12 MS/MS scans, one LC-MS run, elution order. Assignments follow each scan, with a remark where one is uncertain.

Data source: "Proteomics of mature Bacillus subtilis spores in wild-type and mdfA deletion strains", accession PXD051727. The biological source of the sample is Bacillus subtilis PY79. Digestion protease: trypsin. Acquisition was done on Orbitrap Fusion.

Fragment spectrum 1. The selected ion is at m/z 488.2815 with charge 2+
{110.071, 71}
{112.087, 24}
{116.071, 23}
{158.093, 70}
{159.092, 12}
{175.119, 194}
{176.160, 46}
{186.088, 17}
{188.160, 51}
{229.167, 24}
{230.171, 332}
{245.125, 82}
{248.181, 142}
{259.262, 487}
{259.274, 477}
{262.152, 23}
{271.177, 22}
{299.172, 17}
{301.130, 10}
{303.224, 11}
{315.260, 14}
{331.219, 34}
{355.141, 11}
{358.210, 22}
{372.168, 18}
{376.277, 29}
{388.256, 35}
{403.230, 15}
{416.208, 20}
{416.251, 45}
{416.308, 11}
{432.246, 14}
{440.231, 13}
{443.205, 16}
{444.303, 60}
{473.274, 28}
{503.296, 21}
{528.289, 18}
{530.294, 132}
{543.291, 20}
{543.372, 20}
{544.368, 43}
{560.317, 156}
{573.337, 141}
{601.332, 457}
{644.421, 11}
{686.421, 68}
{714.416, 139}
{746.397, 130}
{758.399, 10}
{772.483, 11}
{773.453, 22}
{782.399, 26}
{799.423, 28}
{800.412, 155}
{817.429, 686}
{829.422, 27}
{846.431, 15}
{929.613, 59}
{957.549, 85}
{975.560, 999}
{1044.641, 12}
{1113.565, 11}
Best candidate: (+229.16)-WGGAISR, firm, 99%
PTMs: a TMT 6/10/11-plex tag on the N-terminus; Protein: Uncharacterized FAD-linked oxidoreductase YvdP (yvdP, O06997); Measured neutral mass: 974.548 Da; Termini: one end was not made by the enzyme
Peaks accounted for: prec 975.56, b4 601.33, tag ion 230.17, y1 175.12, y6 560.32, a4 573.34, b5 714.42, b3 530.29, y2-NH3 245.13, y1-NH3 158.09, a5 686.42, b1 416.25, a1 388.26, b2 473.27, immonium R-NH3 112.09, y2 262.15, y3-NH3 358.21, y5 503.30, y6-NH3 543.29, int(GGAI) 299.17, int(GGA) 186.09, immonium W 159.09

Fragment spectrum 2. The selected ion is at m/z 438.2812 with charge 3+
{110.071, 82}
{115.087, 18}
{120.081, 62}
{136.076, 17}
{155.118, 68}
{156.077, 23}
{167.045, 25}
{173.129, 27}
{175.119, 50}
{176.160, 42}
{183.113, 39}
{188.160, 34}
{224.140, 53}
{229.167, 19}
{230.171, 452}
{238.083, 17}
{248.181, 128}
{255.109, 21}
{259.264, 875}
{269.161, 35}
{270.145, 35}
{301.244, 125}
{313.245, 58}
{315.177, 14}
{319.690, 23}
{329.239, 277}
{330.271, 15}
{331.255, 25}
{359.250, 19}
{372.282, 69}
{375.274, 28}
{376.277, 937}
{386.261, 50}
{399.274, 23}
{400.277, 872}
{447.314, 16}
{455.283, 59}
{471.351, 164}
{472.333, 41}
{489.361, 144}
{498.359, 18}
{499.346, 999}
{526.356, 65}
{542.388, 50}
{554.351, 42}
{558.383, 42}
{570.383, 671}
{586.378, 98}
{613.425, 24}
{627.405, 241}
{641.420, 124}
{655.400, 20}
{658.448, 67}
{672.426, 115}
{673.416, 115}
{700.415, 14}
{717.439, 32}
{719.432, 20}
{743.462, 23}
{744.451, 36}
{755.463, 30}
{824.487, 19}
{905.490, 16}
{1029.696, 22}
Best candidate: (+229.16)-VAVAANS(-18.01)LK(+229.16), good, 90%
PTMs: a TMT 6/10/11-plex tag on the N-terminus, dehydration on S7 and a TMT 6/10/11-plex tag on K9; Protein: DNA-directed RNA polymerase subunit beta' (rpoC, P37871); Measured neutral mass: 1311.822 Da
Peaks accounted for: b3 499.35, y1 376.28, b2 400.28, b4 570.38, tag ion 230.17, b1 329.24, a3 471.35, y2 489.36, a1 301.24, b5 641.42, y4 672.43, a2 372.28, int(S(-18.01)L-CO) 155.12, a4 542.39, y3 558.38, y2-NH3 472.33, int(S(-18.01)L) 183.11, b6 755.46, a5 613.43, y5 743.46, int(ANS(-18.01)) 255.11, y4-NH3 655.40, b7 824.49, y1-NH3 359.25

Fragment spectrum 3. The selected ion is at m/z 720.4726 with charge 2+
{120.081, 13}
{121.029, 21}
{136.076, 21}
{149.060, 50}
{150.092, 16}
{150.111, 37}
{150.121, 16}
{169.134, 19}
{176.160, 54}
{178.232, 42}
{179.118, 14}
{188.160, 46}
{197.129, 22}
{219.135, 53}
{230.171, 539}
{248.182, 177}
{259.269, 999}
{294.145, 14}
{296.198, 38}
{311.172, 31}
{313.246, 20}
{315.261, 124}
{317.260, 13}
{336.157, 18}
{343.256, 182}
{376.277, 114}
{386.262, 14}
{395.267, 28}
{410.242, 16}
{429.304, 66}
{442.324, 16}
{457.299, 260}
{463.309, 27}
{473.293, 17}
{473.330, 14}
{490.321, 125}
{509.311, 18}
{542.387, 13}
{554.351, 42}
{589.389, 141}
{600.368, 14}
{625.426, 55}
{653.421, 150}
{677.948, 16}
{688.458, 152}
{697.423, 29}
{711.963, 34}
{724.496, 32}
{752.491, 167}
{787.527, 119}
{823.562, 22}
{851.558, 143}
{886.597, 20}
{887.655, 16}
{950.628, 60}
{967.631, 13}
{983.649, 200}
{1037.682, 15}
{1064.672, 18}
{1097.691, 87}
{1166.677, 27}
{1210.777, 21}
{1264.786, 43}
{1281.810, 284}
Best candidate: (+229.16)-LNPVVVVNK(+229.16), firm, 99%
PTMs: a TMT 6/10/11-plex tag on the N-terminus and a TMT 6/10/11-plex tag on K9; Protein: Large ribosomal subunit assembly factor BipA (bipA, O07631); Measured neutral mass: 1438.931 Da; Termini: one end was not made by the enzyme
Peaks accounted for: tag ion 230.17, b2 457.30, y7 983.65, b1 343.26, b5 752.49, y4 688.46, b4 653.42, b6 851.56, y3 589.39, y2 490.32, a1 315.26, y5 787.53, y1 376.28, y8 1097.69, a2 429.30, b7 950.63, a4 625.43, b3 554.35, int(PVV) 296.20, prec-NH3++ 711.96, a5 724.50, int(NPV) 311.17, int(PVVV) 395.27, int(PV) 197.13, a6 823.56, y6 886.60, int(PV-CO) 169.13, b8 1064.67, y2-NH3 473.29, int(NPVV) 410.24

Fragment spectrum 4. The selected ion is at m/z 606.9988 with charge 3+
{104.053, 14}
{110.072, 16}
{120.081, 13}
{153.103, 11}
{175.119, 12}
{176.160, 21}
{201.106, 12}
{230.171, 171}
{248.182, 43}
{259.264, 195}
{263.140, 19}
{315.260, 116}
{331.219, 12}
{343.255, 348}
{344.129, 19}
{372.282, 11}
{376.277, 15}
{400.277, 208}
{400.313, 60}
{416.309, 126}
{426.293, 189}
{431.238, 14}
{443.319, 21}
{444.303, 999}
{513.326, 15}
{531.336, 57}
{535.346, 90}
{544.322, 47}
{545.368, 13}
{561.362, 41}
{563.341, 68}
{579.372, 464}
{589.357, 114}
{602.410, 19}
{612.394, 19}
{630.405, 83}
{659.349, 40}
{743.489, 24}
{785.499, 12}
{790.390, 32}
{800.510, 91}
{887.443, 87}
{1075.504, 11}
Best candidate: (+229.16)-TISVIGMPMDLGQAR picked at isotope +1, firm, 99%
PTMs: a TMT 6/10/11-plex tag on the N-terminus; Protein: Arginase (rocF, P39138); Measured neutral mass: 1817.975 Da (M+1 peak)
Peaks accounted for: b2 444.30, b2-H2O 426.29, tag ion 230.17, a2 416.31, b6 800.51, y8 887.44, b4 630.41, b3 531.34, y5 544.32, y6 659.35, y7 790.39, b5 743.49, int(PMD) 344.13, a4 602.41, b4-H2O 612.39, b3-H2O 513.33, immonium M 104.05, y4 431.24, y1 175.12, b1 331.22, y10 1075.50

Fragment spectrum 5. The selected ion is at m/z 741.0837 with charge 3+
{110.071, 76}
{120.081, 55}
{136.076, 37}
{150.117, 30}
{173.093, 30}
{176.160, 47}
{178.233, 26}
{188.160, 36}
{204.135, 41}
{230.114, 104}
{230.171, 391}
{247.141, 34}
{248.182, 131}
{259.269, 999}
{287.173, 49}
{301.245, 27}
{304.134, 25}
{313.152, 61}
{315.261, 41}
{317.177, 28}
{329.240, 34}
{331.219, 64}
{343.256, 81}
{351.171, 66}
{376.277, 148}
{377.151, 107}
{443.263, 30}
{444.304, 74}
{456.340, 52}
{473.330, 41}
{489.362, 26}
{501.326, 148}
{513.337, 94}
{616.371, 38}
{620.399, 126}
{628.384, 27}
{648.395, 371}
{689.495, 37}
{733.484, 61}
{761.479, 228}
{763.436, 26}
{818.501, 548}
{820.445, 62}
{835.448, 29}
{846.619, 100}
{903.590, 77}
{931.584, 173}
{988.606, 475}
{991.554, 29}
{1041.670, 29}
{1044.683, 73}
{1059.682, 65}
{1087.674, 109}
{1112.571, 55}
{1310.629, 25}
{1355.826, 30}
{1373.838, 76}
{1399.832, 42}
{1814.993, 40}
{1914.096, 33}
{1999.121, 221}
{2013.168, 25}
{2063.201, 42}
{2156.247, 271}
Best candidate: (+229.16)-LLC(+57.02)FSFDM(+15.99)DK(+229.16)LK(+229.16) picked at isotope +1, good, 90%
PTMs: a TMT 6/10/11-plex tag on the N-terminus, carbamidomethylation on C3, oxidation on M8, a TMT 6/10/11-plex tag on K10 and a TMT 6/10/11-plex tag on K12; Protein: 5-amino-6-(5-phospho-D-ribitylamino)uracil phosphatase YwtE (ywtE, P96741); Measured neutral mass: 2220.229 Da (M+1 peak)
Peaks accounted for: tag ion 230.17, y1 376.28, y3 846.62, b1 343.26, y5-CH4SO 1044.68, b7 1112.57, immonium F 120.08, b2 456.34, a1 315.26, b3 616.37, b4 763.44, y2 489.36, b9-CH4SO 1310.63

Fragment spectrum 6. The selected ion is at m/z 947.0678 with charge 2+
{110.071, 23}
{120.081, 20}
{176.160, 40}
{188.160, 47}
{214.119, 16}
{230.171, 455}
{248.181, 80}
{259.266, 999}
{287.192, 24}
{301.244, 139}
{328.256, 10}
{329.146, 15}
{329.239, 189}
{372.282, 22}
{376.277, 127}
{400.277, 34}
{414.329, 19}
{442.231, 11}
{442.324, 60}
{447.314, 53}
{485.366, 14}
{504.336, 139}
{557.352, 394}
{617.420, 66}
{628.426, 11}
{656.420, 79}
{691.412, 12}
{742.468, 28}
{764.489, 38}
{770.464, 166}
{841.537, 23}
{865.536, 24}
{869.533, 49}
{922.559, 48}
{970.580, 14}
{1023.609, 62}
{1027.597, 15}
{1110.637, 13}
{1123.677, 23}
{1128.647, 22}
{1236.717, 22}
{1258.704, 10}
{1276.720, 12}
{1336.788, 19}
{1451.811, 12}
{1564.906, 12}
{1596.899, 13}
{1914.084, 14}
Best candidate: (+229.16)-VIDVNVTGTFLGAK(+229.16) picked at isotope +1, firm, 99%
PTMs: a TMT 6/10/11-plex tag on the N-terminus and a TMT 6/10/11-plex tag on K14; Protein: Glucose 1-dehydrogenase 2 (ycdF, P80869); Measured neutral mass: 1892.121 Da (M+1 peak)
Peaks accounted for: tag ion 230.17, b3 557.35, b1 329.24, b5 770.46, a1 301.24, y3 504.34, y1 376.28, b4 656.42, y4 617.42, y8 1023.61, b2 442.32, y2 447.31, b6 869.53, y7 922.56, y5 764.49, a5 742.47, y6 865.54, a6 841.54, b9 1128.65, y10 1236.72, immonium F 120.08, a2 414.33, int(VN) 214.12, int(DVN) 329.15, b8 1027.60, b7 970.58, b9-H2O 1110.64, a4 628.43, int(IDVN) 442.23

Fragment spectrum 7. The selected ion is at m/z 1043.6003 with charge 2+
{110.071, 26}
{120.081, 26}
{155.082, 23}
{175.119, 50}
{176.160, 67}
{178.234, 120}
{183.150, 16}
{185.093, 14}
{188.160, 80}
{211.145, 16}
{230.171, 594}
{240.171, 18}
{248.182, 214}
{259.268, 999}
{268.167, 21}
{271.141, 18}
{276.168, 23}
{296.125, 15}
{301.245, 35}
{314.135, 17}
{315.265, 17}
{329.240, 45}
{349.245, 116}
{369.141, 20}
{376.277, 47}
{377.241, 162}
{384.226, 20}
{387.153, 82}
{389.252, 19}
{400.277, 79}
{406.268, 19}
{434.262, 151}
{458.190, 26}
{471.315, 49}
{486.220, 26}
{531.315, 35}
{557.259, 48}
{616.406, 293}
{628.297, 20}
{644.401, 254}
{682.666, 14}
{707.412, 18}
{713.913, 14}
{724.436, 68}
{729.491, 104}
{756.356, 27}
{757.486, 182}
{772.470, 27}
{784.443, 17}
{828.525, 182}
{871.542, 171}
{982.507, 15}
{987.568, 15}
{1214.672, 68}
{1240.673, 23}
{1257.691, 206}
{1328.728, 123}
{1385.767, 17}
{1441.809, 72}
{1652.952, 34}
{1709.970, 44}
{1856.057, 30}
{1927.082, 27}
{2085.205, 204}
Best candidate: (+229.16)-FGPIIAPSSDVAAQIITR picked at isotope +1, firm, 99%
PTMs: a TMT 6/10/11-plex tag on the N-terminus; Protein: Uncharacterized N-acetyltransferase YitH (yitH, O06743); Measured neutral mass: 2085.186 Da (M+1 peak)
Peaks accounted for: tag ion 230.17, a4 616.41, b4 644.40, y12 1257.69, prec 2085.21, b5 757.49, b6 828.53, y8 871.54, b1 377.24, b2 434.26, y13 1328.73, a1 349.25, a5 729.49, int(PSSD) 387.15, y14 1441.81, b10 1214.67, y1 175.12, int(PSSDVA) 557.26, b3 531.32, y7 772.47, immonium F 120.08, int(PSSDV) 486.22, y2 276.17, y12-NH3 1240.67, int(GPI) 268.17, int(AAQI) 384.23, y3 389.25, a2 406.27, int(AAQ) 271.14

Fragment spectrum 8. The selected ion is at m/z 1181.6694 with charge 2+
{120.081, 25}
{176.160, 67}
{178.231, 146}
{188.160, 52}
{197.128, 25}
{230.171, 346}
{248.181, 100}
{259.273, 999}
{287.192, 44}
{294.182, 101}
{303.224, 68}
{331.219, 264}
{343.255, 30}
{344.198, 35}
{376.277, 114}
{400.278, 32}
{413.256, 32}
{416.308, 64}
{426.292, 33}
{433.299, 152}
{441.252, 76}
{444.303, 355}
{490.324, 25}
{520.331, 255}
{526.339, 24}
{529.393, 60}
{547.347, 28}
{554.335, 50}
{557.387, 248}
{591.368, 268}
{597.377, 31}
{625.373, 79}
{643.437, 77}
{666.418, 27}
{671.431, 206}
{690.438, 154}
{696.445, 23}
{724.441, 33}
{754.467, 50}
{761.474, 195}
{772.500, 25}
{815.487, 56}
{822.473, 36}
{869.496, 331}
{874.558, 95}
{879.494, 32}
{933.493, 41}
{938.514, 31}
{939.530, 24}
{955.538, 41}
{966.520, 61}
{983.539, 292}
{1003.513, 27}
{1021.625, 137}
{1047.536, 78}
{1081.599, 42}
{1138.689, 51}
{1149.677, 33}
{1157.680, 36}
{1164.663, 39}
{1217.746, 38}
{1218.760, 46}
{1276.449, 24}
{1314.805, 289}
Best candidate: (+229.16)-TLLNM(+15.99)DNPPVFLAVASGK(+229.16) picked at isotope +1, firm, 99%
PTMs: a TMT 6/10/11-plex tag on the N-terminus, oxidation on M5 and a TMT 6/10/11-plex tag on K18; Protein: Iron-sulfur cluster carrier protein (salA, P50863); Measured neutral mass: 2361.324 Da (M+1 peak)
Peaks accounted for: b2 444.30, tag ion 230.17, b6-CH4SO 869.50, b7-CH4SO 983.54, y11 1314.81, y4 591.37, b1 331.22, y3 520.33, b3 557.39, b4 671.43, y6 761.47, y5 690.44, y2 433.30, y8 1021.63, y1 376.28, int(PPV) 294.18, y7 874.56, int(PPVFLA) 625.37, b7 1047.54, a4 643.44, int(PPVF) 441.25, a1 303.22, a2 416.31, a3 529.39, int(PPVFL) 554.34, b5-CH4SO 754.47, b6 933.49, y10 1217.75, int(PVF) 344.20, b2-H2O 426.29, immonium F 120.08, int(PV) 197.13

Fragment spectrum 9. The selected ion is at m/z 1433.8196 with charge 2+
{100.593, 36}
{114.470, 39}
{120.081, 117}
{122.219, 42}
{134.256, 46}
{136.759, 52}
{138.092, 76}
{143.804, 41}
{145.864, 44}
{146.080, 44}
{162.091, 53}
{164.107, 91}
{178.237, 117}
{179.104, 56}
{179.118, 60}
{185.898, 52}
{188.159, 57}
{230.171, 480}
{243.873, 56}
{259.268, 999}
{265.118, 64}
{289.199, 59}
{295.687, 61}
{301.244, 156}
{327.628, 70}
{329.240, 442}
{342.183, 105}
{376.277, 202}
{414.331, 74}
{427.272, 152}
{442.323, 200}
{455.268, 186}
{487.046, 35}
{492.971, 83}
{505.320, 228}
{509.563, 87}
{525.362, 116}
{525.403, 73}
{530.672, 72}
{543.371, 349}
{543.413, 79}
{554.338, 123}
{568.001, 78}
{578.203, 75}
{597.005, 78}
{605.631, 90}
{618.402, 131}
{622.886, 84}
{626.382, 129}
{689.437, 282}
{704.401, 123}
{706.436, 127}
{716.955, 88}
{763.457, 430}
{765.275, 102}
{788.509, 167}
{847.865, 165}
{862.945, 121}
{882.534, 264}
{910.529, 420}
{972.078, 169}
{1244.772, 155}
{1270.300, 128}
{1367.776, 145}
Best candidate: (+229.16)-VLTYGFINQQNDPPFIVAIEK(+229.16) picked at isotope +2, fair, 80%
Measured neutral mass: 2865.625 Da (M+2 peak)
Peaks accounted for: tag ion 230.17, b1 329.24, b5 763.46, b6 910.53, b3 543.37, y4 689.44, a6 882.53, y2 505.32, y1 376.28, b2 442.32, int(PPFI) 455.27, y5 788.51, a1 301.24, y3 618.40, b4 706.44, int(PPFIV) 554.34, immonium F 120.08, b3-H2O 525.36, int(PPF) 342.18, a2 414.33

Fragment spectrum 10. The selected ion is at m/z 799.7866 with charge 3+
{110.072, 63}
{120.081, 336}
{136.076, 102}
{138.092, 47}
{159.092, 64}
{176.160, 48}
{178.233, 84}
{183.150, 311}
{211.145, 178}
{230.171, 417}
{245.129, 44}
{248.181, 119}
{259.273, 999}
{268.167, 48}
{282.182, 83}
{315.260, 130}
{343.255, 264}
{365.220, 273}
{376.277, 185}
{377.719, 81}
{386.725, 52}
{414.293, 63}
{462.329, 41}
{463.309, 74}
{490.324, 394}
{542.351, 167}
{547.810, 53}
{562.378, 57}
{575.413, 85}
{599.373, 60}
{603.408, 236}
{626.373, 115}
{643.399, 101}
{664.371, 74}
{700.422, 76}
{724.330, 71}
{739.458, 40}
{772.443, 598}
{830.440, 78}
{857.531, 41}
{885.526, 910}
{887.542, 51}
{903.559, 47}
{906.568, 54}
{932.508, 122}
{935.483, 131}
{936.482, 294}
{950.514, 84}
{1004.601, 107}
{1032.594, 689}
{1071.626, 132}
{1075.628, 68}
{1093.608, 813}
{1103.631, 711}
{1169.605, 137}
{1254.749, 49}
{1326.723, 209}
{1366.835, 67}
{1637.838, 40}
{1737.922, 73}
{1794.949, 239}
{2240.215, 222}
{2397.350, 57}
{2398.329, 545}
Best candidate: (+229.16)-LFIPFITAGDPSPEVSVK(+229.16), carrying a sodium ion in place of a proton (+21.982 Da) at an undetermined site, tentative, 40%
Measured neutral mass: 2396.338 Da
Peaks accounted for: tag ion 230.17, b2 490.32, immonium F 120.08, b1 343.26, y15 1794.95, b3 603.41, b10 1326.72, y1 376.28, y8 1071.63, a1 315.26, a3 575.41, prec 2397.35, y3 562.38, y6 887.54, a2 462.33

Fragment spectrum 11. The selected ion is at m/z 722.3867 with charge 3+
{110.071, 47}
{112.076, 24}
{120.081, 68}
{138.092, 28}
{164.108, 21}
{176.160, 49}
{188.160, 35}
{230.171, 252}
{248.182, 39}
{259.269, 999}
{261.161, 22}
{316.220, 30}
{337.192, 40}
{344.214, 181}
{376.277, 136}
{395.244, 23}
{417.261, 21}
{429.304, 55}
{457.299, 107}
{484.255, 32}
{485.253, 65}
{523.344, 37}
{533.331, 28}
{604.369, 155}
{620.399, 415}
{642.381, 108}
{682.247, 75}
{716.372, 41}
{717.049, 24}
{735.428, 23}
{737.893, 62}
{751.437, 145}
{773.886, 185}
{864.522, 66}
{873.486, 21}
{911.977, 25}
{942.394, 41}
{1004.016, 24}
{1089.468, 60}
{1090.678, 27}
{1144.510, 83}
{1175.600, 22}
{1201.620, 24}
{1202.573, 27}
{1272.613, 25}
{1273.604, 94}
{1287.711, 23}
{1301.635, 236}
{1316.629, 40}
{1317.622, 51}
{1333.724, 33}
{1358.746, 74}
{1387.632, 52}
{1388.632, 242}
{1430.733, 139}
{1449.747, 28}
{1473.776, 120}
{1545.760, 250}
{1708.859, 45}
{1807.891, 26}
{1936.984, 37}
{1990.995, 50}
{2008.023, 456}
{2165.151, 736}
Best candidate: (+229.16)-NIFFIPFGQDDPFK(+229.16) plus a sodium ion in place of a proton (+21.982 Da), site not determined, good, 90%
Protein: Dipicolinate synthase subunit B (dpaB, Q04810); Measured neutral mass: 2164.138 Da
Peaks accounted for: prec 2165.15, y3 620.40, tag ion 230.17, b11 1545.76, y9 1301.64, b1 344.21, b3 604.37, b4 751.44, b10 1430.73, y1 376.28, b2 457.30, int(PFGQD(+21.98)D) 682.25, immonium F 120.08, b5 864.52, a2 429.30, y12 1708.86, y2 523.34, a1 316.22, y4 735.43

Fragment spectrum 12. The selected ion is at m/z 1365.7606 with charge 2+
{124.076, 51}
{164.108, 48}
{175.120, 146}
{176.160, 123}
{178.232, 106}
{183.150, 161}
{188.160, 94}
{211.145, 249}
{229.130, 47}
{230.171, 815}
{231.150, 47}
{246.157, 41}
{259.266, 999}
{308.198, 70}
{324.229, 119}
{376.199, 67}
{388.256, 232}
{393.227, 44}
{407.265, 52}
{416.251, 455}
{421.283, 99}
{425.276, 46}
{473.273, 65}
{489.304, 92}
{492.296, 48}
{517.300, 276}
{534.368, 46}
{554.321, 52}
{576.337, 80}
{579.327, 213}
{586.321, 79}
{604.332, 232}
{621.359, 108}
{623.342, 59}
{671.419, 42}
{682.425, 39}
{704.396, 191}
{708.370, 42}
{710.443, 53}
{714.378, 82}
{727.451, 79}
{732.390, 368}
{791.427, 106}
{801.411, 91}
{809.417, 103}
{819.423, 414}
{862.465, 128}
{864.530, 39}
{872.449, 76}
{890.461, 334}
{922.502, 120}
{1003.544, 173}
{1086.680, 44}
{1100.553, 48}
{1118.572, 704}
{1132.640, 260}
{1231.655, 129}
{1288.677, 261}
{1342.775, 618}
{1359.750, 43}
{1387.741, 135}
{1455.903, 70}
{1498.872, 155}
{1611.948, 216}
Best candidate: (+229.16)-WTSQSALDLGVPLPIITESVFAR picked at isotope +1, firm, 99%
PTMs: a TMT 6/10/11-plex tag on the N-terminus; Protein: 6-phosphogluconate dehydrogenase, NADP(+)-dependent, decarboxylating (gndA, P80859); Measured neutral mass: 2729.507 Da (M+1 peak)
Peaks accounted for: tag ion 230.17, b8 1118.57, y12 1342.78, b1 416.25, b5 819.42, b4 732.39, b6 890.46, b2 517.30, b10 1288.68, y10 1132.64, int(PL) 211.15, a1 388.26, b3 604.33, y15 1611.95, y5 579.33, a4 704.40, b7 1003.54, int(PL-CO) 183.15, y14 1498.87, y1 175.12, b11 1387.74, b9 1231.66, a6 862.47, y8 922.50, int(LPI) 324.23, a5 791.43, y7 809.42, int(PLPI) 421.28, a2 489.30, b5-H2O 801.41, b4-H2O 714.38, a3 576.34, b3-H2O 586.32, b6-H2O 872.45, int(PLP) 308.20, y3-NH3 376.20, int(VPLP) 407.27, int(PIITE) 554.32, y4 492.30, b8-H2O 1100.55, y2-NH3 229.13, int(PLPII) 534.37, int(PIIT) 425.28, y3 393.23, a11 1359.75, y6 708.37, y2 246.16